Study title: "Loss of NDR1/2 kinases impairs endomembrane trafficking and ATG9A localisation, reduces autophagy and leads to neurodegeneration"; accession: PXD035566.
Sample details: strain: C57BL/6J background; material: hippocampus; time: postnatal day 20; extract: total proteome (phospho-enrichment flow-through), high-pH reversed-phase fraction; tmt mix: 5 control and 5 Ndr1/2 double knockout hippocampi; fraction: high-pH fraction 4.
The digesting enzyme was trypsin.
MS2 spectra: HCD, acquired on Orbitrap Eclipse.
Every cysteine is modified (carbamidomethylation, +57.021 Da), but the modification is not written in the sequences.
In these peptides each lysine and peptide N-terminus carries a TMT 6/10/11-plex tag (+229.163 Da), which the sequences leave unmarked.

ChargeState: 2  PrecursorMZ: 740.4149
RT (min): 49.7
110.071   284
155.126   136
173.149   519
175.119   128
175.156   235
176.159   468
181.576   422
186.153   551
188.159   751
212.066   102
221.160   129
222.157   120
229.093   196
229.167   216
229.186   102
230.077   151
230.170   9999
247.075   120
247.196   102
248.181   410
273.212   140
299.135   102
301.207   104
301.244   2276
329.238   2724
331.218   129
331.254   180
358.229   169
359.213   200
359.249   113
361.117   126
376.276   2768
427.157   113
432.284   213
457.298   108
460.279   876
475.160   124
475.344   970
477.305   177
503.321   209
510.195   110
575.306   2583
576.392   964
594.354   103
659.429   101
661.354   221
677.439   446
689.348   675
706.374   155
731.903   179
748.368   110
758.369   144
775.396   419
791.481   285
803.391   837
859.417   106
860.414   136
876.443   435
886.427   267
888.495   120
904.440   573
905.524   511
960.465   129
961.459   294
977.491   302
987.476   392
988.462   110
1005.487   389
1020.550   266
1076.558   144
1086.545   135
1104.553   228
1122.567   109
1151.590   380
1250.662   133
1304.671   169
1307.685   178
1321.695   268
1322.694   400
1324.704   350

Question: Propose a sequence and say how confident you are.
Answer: VMDNNTTVK
Estimated probability: 0.99

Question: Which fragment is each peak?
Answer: 229.093: int(NN); 230.077: int(DN); 230.170: intact tag; 247.075: int(MD); 301.244: a1; 329.238: b1; 359.249: y1-NH3; 361.117: int(MDN); 376.276: y1; 432.284: a2; 460.279: b2; 475.160: int(MDNN); 475.344: y2; 575.306: b3; 576.392: y3; 659.429: y4-H2O; 661.354: a4; 677.439: y4; 689.348: b4; 731.903: prec-NH3 2+; 775.396: a5; 791.481: y5; 803.391: b5; 876.443: a6; 886.427: b6-H2O; 888.495: y6-NH3; 904.440: b6; 905.524: y6; 977.491: a7; 987.476: b7-H2O; 988.462: b7-NH3; 1005.487: b7; 1020.550: y7; 1076.558: a8; 1086.545: b8-H2O; 1104.553: b8; 1151.590: y8

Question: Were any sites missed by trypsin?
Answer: Missed cleavages: none.

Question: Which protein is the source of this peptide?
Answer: Protein Shroom2 (Shroom2, A2ALU4), residues 1070 to 1078.

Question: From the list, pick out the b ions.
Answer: b1, b2, b3, b4, b5, b6, b7 and b8.